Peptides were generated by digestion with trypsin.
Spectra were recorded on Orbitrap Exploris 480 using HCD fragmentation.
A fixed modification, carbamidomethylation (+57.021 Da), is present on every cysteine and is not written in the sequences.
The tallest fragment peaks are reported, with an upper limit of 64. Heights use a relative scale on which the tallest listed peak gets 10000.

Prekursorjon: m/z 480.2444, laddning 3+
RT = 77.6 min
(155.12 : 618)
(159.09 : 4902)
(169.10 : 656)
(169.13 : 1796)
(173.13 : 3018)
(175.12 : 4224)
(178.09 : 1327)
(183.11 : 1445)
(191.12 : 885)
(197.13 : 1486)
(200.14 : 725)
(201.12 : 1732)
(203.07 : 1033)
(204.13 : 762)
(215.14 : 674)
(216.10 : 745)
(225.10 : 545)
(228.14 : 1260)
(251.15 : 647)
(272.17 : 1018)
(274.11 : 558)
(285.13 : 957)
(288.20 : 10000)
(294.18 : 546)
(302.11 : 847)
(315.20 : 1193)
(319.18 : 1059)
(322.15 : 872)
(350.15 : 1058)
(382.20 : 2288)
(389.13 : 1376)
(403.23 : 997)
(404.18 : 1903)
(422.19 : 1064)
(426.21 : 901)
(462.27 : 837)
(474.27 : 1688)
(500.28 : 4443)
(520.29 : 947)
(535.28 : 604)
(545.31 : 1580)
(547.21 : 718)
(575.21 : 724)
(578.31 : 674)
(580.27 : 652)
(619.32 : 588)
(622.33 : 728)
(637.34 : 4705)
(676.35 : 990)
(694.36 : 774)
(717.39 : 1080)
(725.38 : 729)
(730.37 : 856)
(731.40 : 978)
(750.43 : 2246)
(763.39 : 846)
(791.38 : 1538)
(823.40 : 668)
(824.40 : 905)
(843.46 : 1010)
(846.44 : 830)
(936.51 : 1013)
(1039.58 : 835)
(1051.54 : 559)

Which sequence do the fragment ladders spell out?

The precursor appears at m/z 480.2444 with charge 3+; its neutral mass is 1437.711 Da.

y ions: C-terminus first, starting mass water plus a proton (19.018):
y1 175.12: +156.10 = R
y3 403.23: +228.11 = possibly D + L/I, or E + V, or M + P (order not shown)
y4 474.27: +71.04 = A
y5 545.31: +71.04 = A
y6 676.35: +131.04 = M
y7 791.38: +115.03 = D
End of the y ladder to MH+: 647.34 = a gap (residues unknown)

b ladder as read from the N-terminus, with a proton (1.007) as the base:
b2 285.13: +284.12 = possibly F + H (order not shown)
b3 422.19: +137.06 = H
b4 535.28: +113.09 = L/I
b6 763.39: +228.11 = possibly D + L/I, or E + V, or M + P (order not shown)

The complement of y 791.38 lies 113.07 from b 535.28: L/I

So far the sequence reads {284.12}HLLDMAA{228.11}R, with masses in place of the unread parts. Each L may be isoleucine.

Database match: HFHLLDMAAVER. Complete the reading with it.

HF weighs 284.127, for the gap of 284.12.
VE weighs 228.111, for the gap of 228.11.
Peptide mass: 1437.719 Da (calculated).

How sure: 90%
Peak annotations:
| m/z | ion |
|---|---|
| 175.12 | y1 |
| 382.20 | b6^2+ |
| 404.18 | b3-H2O |
| 474.27 | y4 |
| 545.31 | y5 |
| 791.38 | y7 |
| 422.19 | b3 |
| 403.23 | y3 |
| 676.35 | y6 |
| 285.13 | b2 |
| 763.39 | b6 |
| 535.28 | b4 |
Looks chimeric with: LNTAPVIMHFPAK [z=3] - b2 228.14, y3 315.20, y4 462.27, y6 730.37, y7 843.46, y9 1039.58